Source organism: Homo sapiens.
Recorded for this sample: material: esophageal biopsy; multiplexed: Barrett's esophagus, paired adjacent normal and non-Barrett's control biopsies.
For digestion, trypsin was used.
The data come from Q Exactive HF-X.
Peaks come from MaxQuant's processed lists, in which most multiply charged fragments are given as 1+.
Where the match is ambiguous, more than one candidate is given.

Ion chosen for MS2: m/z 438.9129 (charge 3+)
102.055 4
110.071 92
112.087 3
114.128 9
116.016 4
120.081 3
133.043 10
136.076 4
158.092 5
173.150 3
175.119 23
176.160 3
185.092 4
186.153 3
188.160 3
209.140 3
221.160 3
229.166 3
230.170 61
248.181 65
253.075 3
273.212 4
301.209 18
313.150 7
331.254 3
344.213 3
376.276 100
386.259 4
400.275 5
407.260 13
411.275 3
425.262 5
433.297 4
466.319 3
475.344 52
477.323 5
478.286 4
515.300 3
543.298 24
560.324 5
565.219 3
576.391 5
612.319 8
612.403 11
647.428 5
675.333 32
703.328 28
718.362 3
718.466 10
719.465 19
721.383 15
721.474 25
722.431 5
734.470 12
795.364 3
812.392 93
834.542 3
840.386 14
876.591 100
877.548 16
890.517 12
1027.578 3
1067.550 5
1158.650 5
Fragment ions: y1+ (376.276), y2+ (475.344), y3+ (612.403), b3+ (543.298), b4+ (703.328), b5+ (840.386), a3+ (515.300), a4+ (675.333), a5+ (812.392), E immonium (102.055), H immonium (110.071), C(cam) immonium (133.043), cleaved tag (230.170)
First choice: (tmt)-ESPC(cam)HVK(tmt) (probable)
Modified residues: a TMT 6/10/11-plex tag on the N-terminus, carbamidomethylation on C4 and a TMT 6/10/11-plex tag on K7 | Precursor mass error: +0.1 ppm | Intensity explained: 52% | Backbone bonds with an ion: 4 of 6 | Taxon: Homo sapiens | Observed mass: 1313.717 Da | Order taken from the database: E1-P3